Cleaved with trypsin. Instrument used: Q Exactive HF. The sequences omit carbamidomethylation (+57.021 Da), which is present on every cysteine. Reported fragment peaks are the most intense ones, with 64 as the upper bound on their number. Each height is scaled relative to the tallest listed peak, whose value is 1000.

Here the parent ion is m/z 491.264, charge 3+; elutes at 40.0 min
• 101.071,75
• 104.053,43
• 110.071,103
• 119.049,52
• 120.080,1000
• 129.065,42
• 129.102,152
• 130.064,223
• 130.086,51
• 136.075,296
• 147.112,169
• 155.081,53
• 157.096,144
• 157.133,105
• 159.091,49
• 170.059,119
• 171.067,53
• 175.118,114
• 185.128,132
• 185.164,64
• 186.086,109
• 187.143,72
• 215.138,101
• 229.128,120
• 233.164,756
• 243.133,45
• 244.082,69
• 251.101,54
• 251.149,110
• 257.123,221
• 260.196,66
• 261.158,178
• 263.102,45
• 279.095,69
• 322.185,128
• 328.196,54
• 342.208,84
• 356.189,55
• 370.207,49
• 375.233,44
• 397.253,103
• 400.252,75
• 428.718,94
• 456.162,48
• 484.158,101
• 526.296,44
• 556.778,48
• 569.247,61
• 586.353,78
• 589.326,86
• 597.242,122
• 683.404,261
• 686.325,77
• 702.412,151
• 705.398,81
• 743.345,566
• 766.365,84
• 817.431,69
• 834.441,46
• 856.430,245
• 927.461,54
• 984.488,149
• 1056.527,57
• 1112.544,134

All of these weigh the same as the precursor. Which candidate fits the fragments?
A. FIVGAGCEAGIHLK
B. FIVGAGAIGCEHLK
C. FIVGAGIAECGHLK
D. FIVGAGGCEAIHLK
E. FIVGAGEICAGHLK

B - FIVGAGAIGCEHLK. Per candidate, the matched b and y ions number 8 for A, 13 for B, 9 for C, 8 for D and 8 for E.

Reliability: near certain
Fragment matches: internal GA-CO = 101.071 | Imm-H = 110.071 | Imm-F = 120.080 | internal GA = 129.065 | y1-H2O = 129.102 | y1-NH3 = 130.086 | y1 = 147.112 | internal VG = 157.096 | internal AI-CO = 157.133 | internal AI = 185.128 | internal GAG = 186.086 | a2 = 233.164 | internal HL = 251.149 | internal GAGA = 257.123 | y2 = 260.196 | b2 = 261.158 | y3 = 397.253 | y7++ = 428.718 | internal GCEH = 484.158 | y4 = 526.296 | y11++ = 556.778 | y5 = 686.325 | y6 = 743.345 | y7 = 856.430 | y8 = 927.461 | y9 = 984.488 | y11 = 1112.544